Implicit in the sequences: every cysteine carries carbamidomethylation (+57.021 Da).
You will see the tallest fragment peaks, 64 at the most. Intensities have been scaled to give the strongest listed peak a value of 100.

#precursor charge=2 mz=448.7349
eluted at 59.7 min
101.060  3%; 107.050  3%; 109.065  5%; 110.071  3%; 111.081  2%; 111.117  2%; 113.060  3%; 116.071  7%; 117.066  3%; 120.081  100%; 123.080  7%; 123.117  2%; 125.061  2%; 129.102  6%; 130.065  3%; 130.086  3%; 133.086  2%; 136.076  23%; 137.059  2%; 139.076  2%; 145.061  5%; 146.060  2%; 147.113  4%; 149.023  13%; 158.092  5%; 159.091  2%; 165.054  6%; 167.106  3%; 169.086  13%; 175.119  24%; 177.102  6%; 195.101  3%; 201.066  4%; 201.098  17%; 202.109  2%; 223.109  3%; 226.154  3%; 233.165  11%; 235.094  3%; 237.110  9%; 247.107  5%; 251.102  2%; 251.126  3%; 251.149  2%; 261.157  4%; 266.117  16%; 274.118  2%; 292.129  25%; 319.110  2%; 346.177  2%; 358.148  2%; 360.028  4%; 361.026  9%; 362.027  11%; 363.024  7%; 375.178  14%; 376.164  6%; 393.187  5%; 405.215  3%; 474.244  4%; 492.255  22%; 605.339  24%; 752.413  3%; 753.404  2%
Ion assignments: 175.119: y1 +R, 393.187: y2 +W(+31.99), 492.255: y3 +V, 605.339: y4 +L, 752.413: y5 +F, 145.061: b2 +SG, 292.129: b3 +F, 405.215: b4 +L, 158.092: y1-NH3, 375.178: y2-H2O, 376.164: y2-NH3, 474.244: y3-H2O, 274.118: b3-H2O, 117.066: a2, 233.165: internal-FL-CO, 261.157: internal-FL, 120.081: imm F, 159.091: imm W
Call: SGFLVW(+31.99)R (confidence 90%)
Mods: dioxidation on W6
Formula: C42H61N11O11
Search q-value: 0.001
Precursor neutral mass: 895.455 Da
Residues whose order the peaks leave open: S1-G2

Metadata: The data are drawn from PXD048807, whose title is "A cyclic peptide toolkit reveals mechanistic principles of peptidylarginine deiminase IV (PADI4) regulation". Organism: Mus musculus. Sample conditions: strain: E14 mouse embryonic stem cells; material: cell lysate; genotype: stable expression of human PADI4; extract: cyclic peptide pull-down. Proteins were proteolysed with trypsin. These are HCD spectra acquired on Q Exactive.